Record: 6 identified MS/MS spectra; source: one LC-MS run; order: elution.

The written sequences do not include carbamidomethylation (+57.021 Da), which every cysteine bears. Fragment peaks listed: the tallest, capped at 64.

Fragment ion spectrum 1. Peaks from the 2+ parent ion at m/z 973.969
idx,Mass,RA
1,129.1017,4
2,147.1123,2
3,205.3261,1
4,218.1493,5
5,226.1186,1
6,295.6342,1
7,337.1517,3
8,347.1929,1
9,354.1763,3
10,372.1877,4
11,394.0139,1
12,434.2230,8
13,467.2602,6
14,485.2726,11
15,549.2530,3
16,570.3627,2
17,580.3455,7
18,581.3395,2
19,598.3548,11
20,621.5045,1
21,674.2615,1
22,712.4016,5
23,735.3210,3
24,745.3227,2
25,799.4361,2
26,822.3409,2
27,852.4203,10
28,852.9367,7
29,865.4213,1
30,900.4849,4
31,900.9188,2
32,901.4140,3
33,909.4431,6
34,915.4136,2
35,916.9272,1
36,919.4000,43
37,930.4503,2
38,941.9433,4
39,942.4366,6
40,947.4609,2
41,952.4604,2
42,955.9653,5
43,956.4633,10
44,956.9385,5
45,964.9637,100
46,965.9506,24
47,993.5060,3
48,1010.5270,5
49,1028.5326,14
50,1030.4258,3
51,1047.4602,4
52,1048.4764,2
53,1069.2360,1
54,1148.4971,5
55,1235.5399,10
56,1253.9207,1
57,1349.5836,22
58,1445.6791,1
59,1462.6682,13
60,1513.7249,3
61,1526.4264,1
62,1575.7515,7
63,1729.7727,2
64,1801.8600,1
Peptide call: ENKLINSTQPSGEDSEAK
Confidence in the match: 0.99
Could also be: none in contention
Chemical formula: C79H131N23O34
Fragment ions: y1-H2O at 129.1017, y1 at 147.1123, y2 at 218.1493, internal QP at 226.1186, y3 at 347.1929, b3-H2O at 354.1763, b3 at 372.1877, y4 at 434.2230, b4-H2O at 467.2602, b4 at 485.2726, y5 at 549.2530, a5 at 570.3627, b5-H2O at 580.3455, b5-NH3 at 581.3395, b5 at 598.3548, b6 at 712.4016, y7 at 735.3210, b7 at 799.4361, y8 at 822.3409, y16²⁺ at 852.4203, b8 at 900.4849, b17²⁺ at 900.9188, b17²⁺ iso1 at 901.4140, y17²⁺ at 909.4431, y9 at 919.4000, p-H2O²⁺ at 964.9637, b9-H2O at 1010.5270, b9 at 1028.5326, y10-NH3 at 1030.4258, y10 at 1047.4602, y11 at 1148.4971, y12 at 1235.5399, y13 at 1349.5836, y14 at 1462.6682, b14 at 1513.7249, y15 at 1575.7515, b16 at 1729.7727

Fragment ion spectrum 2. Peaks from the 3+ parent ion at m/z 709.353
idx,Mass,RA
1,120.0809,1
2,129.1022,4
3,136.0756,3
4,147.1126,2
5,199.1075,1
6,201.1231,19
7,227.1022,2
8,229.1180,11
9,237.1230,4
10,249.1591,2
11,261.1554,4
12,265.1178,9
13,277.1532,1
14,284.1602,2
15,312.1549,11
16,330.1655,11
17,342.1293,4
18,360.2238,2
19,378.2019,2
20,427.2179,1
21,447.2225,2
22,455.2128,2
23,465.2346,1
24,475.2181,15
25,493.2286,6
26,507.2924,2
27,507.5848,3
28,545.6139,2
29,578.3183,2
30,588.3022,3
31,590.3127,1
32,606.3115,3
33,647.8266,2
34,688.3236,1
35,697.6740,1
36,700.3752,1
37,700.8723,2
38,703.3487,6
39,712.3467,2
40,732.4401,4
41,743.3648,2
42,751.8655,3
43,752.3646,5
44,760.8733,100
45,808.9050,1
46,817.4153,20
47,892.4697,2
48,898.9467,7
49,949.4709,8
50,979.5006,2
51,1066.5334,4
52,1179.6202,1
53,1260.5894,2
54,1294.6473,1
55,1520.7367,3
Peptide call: DLTYIPEDLSSCPKFVNK
Confidence in the match: 0.99
Could also be: none in contention
Chemical formula: C95H148N22O31S
Fragment ions: imm(F) at 120.0809, y1-H2O at 129.1022, imm(Y) at 136.0756, y1 at 147.1126, internal PE-CO at 199.1075, a2 at 201.1231, internal PE at 227.1022, b2 at 229.1180, internal TY-CO at 237.1230, internal YI-CO at 249.1591, y2 at 261.1554, internal TY at 265.1178, internal YI at 277.1532, b3-H2O at 312.1549, b3 at 330.1655, internal PED at 342.1293, y3 at 360.2238, internal LTY at 378.2019, internal IPED at 455.2128, a4 at 465.2346, b4-H2O at 475.2181, b4 at 493.2286, y4 at 507.2924, a5 at 578.3183, b5-H2O at 588.3022, y10²⁺ at 590.3127, b5 at 606.3115, y11²⁺ at 647.8266, p-H2O³⁺ at 703.3487, y12²⁺ at 712.3467, y6 at 732.4401, y13-H2O²⁺ at 751.8655, y13-NH3²⁺ at 752.3646, y13²⁺ at 760.8733, y14-NH3²⁺ at 808.9050, y14²⁺ at 817.4153, y7 at 892.4697, y15²⁺ at 898.9467, y16²⁺ at 949.4709, y8 at 979.5006, y9 at 1066.5334, y10 at 1179.6202, y11 at 1294.6473, y13 at 1520.7367

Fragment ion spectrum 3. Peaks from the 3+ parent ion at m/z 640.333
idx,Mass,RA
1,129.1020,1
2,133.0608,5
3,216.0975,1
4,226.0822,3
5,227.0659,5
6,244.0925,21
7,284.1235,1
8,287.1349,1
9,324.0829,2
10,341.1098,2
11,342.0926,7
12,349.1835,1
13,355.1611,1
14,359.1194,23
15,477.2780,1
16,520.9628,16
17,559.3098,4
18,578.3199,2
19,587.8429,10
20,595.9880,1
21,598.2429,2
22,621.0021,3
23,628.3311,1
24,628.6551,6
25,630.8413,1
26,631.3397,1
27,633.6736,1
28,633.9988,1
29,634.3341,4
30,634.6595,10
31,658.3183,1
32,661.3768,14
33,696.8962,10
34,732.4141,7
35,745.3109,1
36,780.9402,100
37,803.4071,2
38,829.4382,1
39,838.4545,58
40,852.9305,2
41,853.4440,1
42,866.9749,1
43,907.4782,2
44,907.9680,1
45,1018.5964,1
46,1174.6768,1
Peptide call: DQDPAAFGVDSLLLKSSR
Confidence in the match: 0.99
Could also be: none in contention
Chemical formula: C83H135N23O29
Fragment ions: a2 at 216.0975, b2-H2O at 226.0822, b2-NH3 at 227.0659, b2 at 244.0925, internal DPA at 284.1235, b3-H2O at 341.1098, b3-NH3 at 342.0926, y3 at 349.1835, internal DPAA at 355.1611, b3 at 359.1194, y4 at 477.2780, y15³⁺ at 520.9628, y11²⁺ at 587.8429, b6 at 598.2429, p-H2O³⁺ at 634.3341, p-NH3³⁺ at 634.6595, y12²⁺ at 661.3768, y13²⁺ at 696.8962, y14²⁺ at 732.4141, b7 at 745.3109, y15²⁺ at 780.9402, y16²⁺ at 838.4545, y9 at 1018.5964, y11 at 1174.6768

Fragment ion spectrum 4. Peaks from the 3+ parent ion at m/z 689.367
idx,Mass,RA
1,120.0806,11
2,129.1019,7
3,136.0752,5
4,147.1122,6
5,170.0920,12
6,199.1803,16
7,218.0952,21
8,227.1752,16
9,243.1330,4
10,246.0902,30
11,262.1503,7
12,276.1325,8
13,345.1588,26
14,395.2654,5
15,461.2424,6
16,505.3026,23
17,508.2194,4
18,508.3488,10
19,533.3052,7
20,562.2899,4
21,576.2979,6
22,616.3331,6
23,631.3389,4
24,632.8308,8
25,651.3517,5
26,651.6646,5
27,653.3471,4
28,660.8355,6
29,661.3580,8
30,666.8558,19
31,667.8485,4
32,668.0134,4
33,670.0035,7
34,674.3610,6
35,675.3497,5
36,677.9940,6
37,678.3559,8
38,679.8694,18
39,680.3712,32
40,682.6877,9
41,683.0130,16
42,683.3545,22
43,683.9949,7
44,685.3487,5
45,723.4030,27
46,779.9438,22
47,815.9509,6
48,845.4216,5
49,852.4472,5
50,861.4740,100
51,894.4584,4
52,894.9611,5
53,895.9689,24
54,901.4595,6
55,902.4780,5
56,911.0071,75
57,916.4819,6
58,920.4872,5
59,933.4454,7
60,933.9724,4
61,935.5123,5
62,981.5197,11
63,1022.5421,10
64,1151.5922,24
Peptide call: NMVYILTITTPLKNSDSR
Confidence in the match: 0.90
Could also be: none in contention
Chemical formula: C90H152N24O29S
Fragment ions: imm(Y) at 136.0752, internal IL-CO at 199.1803, a2 at 218.0952, internal IL at 227.1752, b2 at 246.0902, y2 at 262.1503, b3 at 345.1588, b4 at 508.2194, y11²⁺ at 616.3331, y17³⁺ at 651.3517, y12²⁺ at 666.8558, y13²⁺ at 723.4030, y14²⁺ at 779.9438, y15²⁺ at 861.4740, b16-NH3²⁺ at 894.4584, b16-NH3²⁺ iso1 at 894.9611, y16²⁺ at 911.0071, y8 at 916.4819

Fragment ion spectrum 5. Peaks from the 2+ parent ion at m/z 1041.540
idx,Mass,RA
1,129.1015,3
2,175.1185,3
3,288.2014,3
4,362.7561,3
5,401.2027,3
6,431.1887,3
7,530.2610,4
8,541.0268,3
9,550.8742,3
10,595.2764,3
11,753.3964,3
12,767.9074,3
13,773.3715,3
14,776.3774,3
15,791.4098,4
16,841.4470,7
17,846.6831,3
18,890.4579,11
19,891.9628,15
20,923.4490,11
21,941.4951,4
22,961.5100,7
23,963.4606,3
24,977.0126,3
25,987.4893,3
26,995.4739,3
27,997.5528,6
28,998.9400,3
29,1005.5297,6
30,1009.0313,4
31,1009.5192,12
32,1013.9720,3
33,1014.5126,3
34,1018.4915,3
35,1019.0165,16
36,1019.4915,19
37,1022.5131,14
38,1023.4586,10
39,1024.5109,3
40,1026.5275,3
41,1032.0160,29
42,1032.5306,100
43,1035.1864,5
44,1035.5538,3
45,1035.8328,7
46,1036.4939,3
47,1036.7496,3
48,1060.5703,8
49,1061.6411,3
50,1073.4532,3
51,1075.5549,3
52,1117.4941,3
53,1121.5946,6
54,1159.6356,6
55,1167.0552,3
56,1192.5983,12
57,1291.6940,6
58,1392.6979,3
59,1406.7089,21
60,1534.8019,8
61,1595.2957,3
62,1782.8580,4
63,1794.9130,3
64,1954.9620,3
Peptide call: EAVTFKDVAVVFTEEELR
Confidence in the match: 0.99
Could also be: none in contention
Chemical formula: C94H148N22O31
Fragment ions: y1 at 175.1185, y2 at 288.2014, b4 at 401.2027, b5-H2O at 530.2610, y13²⁺ at 767.9074, b7-H2O at 773.3715, y6 at 776.3774, y14²⁺ at 841.4470, b8 at 890.4579, y15²⁺ at 891.9628, y7 at 923.4490, y16²⁺ at 941.4951, b9 at 961.5100, y17²⁺ at 977.0126, y8 at 1022.5131, p-H2O²⁺ at 1032.5306, b10 at 1060.5703, y9 at 1121.5946, b11 at 1159.6356, y10 at 1192.5983, y11 at 1291.6940, y12 at 1406.7089, y13 at 1534.8019, b16 at 1794.9130

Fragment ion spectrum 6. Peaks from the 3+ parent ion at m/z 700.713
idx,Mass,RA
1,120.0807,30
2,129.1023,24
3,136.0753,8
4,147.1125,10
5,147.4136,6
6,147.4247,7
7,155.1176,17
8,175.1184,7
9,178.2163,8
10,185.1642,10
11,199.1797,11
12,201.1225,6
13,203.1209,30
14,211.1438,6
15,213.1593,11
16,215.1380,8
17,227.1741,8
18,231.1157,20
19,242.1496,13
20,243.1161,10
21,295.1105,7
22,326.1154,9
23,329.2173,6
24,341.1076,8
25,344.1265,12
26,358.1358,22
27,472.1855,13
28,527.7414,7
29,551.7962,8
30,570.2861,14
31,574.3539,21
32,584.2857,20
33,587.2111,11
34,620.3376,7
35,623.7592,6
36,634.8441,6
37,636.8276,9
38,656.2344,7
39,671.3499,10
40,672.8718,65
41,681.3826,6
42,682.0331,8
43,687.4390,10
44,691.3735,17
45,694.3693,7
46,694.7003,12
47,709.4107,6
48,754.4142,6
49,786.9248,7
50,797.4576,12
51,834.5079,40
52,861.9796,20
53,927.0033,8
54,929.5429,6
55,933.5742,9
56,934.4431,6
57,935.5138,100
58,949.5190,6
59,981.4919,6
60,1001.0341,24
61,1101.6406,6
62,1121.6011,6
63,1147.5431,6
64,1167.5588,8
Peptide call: VMFENYRNLVFLGIAVSK
Confidence in the match: 0.99
Could also be: none in contention
Chemical formula: C98H154N24O25S
Fragment ions: imm(F) at 120.0807, y1-H2O at 129.1023, imm(Y) at 136.0753, y1 at 147.1125, internal LV-CO at 185.1642, a2 at 203.1209, internal LV at 213.1593, b2 at 231.1157, internal GIA at 242.1496, b8²⁺ at 527.7414, y6 at 574.3539, b9²⁺ at 584.2857, y7 at 687.4390, y14²⁺ at 797.4576, y8 at 834.5079, y15²⁺ at 861.9796, y16-NH3²⁺ at 927.0033, y9 at 933.5742, y16²⁺ at 935.5138, y17²⁺ at 1001.0341, b9 at 1167.5588

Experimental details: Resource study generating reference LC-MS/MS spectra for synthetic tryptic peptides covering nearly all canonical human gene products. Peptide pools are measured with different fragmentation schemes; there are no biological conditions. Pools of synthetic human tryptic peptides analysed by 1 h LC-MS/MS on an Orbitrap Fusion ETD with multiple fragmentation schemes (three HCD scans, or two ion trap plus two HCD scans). Experimental condition: run type: standard. Fragmentation type: HCD. Origin: chemical peptide synthesis.